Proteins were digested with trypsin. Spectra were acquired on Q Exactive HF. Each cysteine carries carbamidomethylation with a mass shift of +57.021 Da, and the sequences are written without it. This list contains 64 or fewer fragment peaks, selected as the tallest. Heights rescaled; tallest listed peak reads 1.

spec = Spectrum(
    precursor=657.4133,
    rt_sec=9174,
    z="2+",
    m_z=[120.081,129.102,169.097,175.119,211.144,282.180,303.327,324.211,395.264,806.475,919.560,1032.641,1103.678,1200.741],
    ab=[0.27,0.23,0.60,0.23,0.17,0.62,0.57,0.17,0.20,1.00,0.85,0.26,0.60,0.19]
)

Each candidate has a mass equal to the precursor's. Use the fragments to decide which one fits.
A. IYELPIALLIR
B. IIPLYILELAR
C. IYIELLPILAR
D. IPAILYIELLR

(D)
The counts of b and y ions that match are 2 for A, 2 for B, 2 for C and 9 for D.

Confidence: confident
Peak labels: 169.097 int PA | 175.119 y1 | 211.144 b2 | 282.180 b3 | 395.264 b4 | 806.475 y6 | 919.560 y7 | 1032.641 y8 | 1103.678 y9 | 1200.741 y10